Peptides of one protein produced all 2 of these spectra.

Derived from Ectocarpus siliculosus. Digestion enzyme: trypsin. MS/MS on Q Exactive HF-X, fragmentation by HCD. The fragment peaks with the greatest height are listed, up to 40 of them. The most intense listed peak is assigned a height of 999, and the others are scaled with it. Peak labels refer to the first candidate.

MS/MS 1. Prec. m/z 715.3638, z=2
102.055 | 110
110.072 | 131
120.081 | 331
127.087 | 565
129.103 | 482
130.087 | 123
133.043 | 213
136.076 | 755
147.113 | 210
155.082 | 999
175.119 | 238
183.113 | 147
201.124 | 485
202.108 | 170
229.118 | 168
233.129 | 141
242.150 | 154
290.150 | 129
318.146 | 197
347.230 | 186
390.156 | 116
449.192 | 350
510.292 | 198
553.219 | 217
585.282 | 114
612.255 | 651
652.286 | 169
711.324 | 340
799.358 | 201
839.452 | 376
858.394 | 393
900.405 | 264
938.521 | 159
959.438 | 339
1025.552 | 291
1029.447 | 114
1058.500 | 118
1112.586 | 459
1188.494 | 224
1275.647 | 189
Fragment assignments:
147.113 → y_1 +K
347.230 → y_3 +SI
510.292 → y_4 +Y
839.452 → y_7 +SEI
938.521 → y_8 +V
1025.552 → y_9 +S
1112.586 → y_10 +S
1275.647 → y_11 +Y
155.082 → b_2 +GP
318.146 → b_3 +Y
129.103 → y_1-H2O
130.087 → y_1-NH3
127.087 → a_2
290.150 → a_3
183.113 → internal SI-H2O
201.124 → internal SI
102.055 → imm E
136.076 → imm Y
Best match: GPYSSVSEIYSIK (prob. 99%)

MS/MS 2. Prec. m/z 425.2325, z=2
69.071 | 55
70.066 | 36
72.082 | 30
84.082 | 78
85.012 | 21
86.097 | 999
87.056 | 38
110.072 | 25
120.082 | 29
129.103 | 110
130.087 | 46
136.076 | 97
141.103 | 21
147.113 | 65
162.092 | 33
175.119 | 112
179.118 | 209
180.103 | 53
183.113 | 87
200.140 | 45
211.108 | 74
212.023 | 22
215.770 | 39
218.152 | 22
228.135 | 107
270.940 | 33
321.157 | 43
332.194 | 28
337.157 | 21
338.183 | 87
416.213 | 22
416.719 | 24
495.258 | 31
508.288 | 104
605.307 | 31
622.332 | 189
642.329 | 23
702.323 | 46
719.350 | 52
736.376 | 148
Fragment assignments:
175.119 → y_1 +R
338.183 → y_2 +Y
508.288 → y_4 +GL
622.332 → y_5 +N
736.376 → y_6 +N
228.135 → b_2 +IN
321.157 → y_2-NH3
605.307 → y_5-NH3
719.350 → y_6-NH3
211.108 → b_2-NH3
495.258 → b_5-NH3
200.140 → a_2
416.719 → precursor-NH3^2
86.097 → imm L/I
87.056 → imm N
136.076 → imm Y
Best match: INNGLYR (prob. 99%)

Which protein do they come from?
Photosystem II 12 kDa extrinsic protein (PSB, D7G9E0).

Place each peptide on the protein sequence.
GPYSSVSEIYSIK (109-121), INNGLYR (152-158).

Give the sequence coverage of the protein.
The sequence coverage is 20 of 158 residues, equal to 13%.